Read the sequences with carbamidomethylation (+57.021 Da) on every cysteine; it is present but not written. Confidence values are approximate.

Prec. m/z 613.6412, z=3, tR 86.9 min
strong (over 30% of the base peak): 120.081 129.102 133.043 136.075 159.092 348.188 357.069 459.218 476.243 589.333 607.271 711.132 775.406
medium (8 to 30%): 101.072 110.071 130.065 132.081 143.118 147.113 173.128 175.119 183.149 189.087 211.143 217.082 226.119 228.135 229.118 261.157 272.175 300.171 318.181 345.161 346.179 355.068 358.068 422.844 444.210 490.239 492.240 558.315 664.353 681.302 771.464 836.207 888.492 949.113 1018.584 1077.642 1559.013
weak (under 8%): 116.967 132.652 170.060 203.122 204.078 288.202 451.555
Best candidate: TDLNYICALWLQSNK (confidence 99%)
Modified residues: only the fixed ones
Elemental formula: C82H127N21O25S
Calculated monoisotopic mass: 1837.9033 Da
Bond coverage: 10 of 14
Protein match: Male fertility factor kl3 (kl-3, A8Y5B7)
Location: 4562-4576
Measured neutral mass: 1837.902 Da
Residues the ladder does not order: T1-D2, L3-N4, I6-A8
Assignments: 775.406 y6 | 159.092 W immonium | 589.333 y5 | 476.243 y4 | 136.075 Y immonium | 607.271 b5 | 129.102 y1-18 | 459.218 y4-17 | 133.043 C(cam) immonium | 348.188 y3 | 272.175 int LW-28 | 300.171 int LW | 888.492 y7 | 217.082 b2 | 147.113 y1 | 229.118 int DL | 228.135 int LN | 261.157 y2 | 189.087 a2 | 101.072 Q immonium | 345.161 int ICA | 444.210 b4

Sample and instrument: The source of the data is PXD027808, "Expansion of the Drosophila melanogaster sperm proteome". Sample source (organism): Drosophila melanogaster. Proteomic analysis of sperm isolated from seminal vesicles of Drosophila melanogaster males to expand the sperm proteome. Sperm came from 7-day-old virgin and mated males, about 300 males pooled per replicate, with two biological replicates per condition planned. Sample details: strain: w1118; material: sperm from seminal vesicles; time: 7 days old; medium: cornmeal medium. The protease here was trypsin. Spectra from Q Exactive.